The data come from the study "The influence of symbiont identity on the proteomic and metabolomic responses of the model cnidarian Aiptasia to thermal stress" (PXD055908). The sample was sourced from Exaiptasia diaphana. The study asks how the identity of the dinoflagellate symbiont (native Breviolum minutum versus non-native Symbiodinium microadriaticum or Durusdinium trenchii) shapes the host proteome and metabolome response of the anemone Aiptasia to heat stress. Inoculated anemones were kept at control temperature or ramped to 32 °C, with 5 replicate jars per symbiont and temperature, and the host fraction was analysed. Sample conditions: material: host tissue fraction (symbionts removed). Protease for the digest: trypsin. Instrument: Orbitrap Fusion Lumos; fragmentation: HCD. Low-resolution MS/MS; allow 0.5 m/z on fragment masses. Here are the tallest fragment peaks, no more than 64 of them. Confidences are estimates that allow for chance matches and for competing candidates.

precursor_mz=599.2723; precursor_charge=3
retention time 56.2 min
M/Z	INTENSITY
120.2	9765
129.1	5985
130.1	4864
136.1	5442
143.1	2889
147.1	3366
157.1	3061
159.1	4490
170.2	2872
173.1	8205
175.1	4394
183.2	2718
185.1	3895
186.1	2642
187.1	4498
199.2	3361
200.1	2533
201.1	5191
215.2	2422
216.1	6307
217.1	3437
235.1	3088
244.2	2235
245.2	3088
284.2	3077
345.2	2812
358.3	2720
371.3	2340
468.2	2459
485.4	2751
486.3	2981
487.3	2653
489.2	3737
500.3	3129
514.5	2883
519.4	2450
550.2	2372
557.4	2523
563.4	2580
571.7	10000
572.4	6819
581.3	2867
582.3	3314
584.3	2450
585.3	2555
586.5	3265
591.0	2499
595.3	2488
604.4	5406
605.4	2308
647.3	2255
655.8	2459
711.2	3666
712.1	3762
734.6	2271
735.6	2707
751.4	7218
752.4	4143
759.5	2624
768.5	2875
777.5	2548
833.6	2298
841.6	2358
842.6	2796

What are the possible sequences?
[+57.0215]-WNQDTDDIFDWKR
Probability correct: 0.85
Other candidates: -

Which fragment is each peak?
imm. F	120.2
y1-H2O	157.1
imm. W	159.1
y1	175.1
a1	216.1
b1	244.2
b2	358.3
b3-H2O	468.2
b3	486.3
y3	489.2
b8-H2O²⁺	514.5
b4-NH3	584.3
y4	604.4
y4 13C	605.4
y10²⁺	655.8
y5	751.4
y5 13C	752.4

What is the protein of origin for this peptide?
MAM and LDL-receptor class A domain-containing protein 1-like (A0A913XHN7), residues 3127 to 3139.

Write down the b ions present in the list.
b1, b2 and b3.

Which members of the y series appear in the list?
y1, y3, y4, y5 and y10.

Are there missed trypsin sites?
Yes, 1: after K12.